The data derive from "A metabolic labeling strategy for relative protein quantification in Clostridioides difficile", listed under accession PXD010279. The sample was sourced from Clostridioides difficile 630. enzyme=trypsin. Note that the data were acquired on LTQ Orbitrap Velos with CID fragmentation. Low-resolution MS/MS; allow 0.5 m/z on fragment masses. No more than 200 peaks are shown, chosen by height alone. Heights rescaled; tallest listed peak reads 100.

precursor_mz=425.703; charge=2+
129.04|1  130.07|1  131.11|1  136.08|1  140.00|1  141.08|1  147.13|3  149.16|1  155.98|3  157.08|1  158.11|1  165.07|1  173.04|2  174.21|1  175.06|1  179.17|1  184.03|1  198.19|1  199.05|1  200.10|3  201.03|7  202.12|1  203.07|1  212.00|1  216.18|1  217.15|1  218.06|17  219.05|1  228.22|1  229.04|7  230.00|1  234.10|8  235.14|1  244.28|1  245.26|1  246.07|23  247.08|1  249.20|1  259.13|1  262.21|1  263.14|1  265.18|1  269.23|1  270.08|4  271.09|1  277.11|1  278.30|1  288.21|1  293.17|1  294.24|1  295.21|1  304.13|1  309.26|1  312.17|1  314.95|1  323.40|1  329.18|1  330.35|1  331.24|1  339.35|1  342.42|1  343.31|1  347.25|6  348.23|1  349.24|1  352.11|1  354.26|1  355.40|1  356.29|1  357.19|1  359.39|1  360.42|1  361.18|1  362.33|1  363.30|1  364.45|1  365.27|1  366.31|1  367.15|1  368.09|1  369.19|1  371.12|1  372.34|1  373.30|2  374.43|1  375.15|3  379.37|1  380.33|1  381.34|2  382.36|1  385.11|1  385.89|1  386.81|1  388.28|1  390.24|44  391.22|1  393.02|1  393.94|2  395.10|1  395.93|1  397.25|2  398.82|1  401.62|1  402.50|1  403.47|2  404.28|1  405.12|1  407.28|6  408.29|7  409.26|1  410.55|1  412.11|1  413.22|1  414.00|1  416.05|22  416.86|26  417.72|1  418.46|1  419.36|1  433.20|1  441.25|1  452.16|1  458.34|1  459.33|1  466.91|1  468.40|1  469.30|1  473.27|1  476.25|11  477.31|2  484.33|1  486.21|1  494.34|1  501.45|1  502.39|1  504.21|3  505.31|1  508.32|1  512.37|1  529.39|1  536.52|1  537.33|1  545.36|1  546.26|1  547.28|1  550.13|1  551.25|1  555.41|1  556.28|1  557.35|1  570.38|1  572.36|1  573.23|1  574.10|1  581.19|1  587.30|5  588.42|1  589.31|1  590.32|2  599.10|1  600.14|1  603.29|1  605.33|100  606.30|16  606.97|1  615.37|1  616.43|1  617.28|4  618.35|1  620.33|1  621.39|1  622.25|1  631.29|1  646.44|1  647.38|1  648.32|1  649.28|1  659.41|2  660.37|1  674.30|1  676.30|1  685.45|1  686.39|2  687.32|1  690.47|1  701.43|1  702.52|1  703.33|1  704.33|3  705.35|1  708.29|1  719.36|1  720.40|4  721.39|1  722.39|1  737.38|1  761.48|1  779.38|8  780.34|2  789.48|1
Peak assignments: y1 +K at 147.13; y2 +S at 234.10; y4 +EL at 476.25; y5 +E at 605.33; y6 +C[Propionamide] at 779.38; y6^2 at 390.24; b2 +AC[Propionamide] at 246.07; b3 +E at 375.15; b4 +E at 504.21; b5 +L at 617.28; b6 +S at 704.33; y5-H2O at 587.30; b2-NH3 at 229.04; a2 at 218.06; precursor-H2O^2 at 416.86; y4+i at 477.31; b4+i at 505.31; y5-H2O+i at 588.42; y5+i at 606.30; b5+i at 618.35; b6+i at 705.35; y6+i at 780.34
Candidate: AC[Propionamide]EELSK
Match confidence: high
Elemental formula: C34H59N9O14S | Monoisotopic mass: 849.3902 Da | Intensity explained: 65% | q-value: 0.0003